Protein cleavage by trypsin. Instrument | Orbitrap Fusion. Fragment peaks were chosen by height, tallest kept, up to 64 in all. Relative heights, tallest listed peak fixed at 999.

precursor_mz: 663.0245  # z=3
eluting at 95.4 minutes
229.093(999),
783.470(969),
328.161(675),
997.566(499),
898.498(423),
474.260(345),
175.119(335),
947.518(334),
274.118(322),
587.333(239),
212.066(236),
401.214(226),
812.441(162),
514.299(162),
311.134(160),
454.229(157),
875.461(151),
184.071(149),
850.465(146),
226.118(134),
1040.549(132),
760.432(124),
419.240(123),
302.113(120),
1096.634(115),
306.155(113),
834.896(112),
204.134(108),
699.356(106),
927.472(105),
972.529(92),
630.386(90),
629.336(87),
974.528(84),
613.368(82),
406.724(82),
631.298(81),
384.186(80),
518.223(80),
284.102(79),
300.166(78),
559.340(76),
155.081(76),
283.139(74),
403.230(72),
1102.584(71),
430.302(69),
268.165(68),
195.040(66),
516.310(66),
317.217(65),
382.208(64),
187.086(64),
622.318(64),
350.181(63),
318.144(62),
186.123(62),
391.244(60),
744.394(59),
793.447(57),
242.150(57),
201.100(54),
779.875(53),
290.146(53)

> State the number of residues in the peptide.
Residue count: 19.

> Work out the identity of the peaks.
204.134 is y2 +GK, 317.217 is y3 +L, 430.302 is y4 +L, 559.340 is y5 +E, 630.386 is y6 +A, 793.447 is y7 +Y, 850.465 is y8 +G, 947.518 is y9 +P, 474.260 is y9++, 419.240 is b4, 587.333 is b6 +PA, 812.441 is b8 +PQ, 406.724 is b8++, 1040.549 is b10 +LD, 186.123 is y2-H2O, 391.244 is a4

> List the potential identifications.
IPAHPAPQLDPGYAELLGK
Confidence in the match: 99%
Other candidates: none found
Another precursor seems to contribute: DWQC[Carbamidomethyl]GTHQVDFVLPER [z=3] - 175.119 is y1, 302.113 is b2, 401.214 is y3, 514.299 is y4, 613.368 is y5, 760.432 is y6, 875.461 is y7, 974.528 is y8, 1102.584 is y9